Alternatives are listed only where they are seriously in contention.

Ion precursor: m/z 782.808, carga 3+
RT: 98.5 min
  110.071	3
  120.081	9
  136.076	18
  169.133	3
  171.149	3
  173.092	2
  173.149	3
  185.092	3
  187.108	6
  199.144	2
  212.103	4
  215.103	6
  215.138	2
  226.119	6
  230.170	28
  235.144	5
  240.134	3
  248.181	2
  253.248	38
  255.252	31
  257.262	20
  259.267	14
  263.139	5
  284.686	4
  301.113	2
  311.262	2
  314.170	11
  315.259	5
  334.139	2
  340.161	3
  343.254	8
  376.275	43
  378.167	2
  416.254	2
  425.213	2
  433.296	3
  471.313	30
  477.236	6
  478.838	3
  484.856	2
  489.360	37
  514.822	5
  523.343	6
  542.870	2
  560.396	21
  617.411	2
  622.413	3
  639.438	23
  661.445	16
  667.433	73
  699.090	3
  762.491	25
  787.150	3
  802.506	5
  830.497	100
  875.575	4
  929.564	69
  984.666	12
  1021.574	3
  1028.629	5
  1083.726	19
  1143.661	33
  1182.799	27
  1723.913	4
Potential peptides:
#1 (+229.16)-IQPVYVVDVASALTTALK(+229.16)	99%
PTMs: a TMT 6/10/11-plex tag on the N-terminus and a TMT 6/10/11-plex tag on K18
Elemental formula: C103[13C]8H186N22[15N]2O30
Intensity explained: 71%
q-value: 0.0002
Species: Pisum sativum
Annotated peaks: Y immonium (136.076); internal VV-28 (171.149); internal TA (173.092); internal VD-28 (187.108); internal VV (199.144); internal VD (215.103); internal LT (215.138); internal QP (226.119); cleaved tag (230.170); internal VY-28 (235.144); internal VY (263.139); internal VVD (314.170); a1 (315.259); b1 (343.254); y1 (376.275); b2 (471.313); internal YVVD (477.236); y2 (489.360); y3 (560.396); a4 (639.438); y4 (661.445); b4 (667.433); y5 (762.491); a5 (802.506); b5 (830.497); y6 (875.575); b6 (929.564); b7 (1028.629); b8 (1143.661)

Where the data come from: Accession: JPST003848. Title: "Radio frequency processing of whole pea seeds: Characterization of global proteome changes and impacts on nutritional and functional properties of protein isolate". Sample organism: Lathyrus oleraceus subsp. oleraceus. The protease used was trypsin. The spectra were recorded on Q Exactive.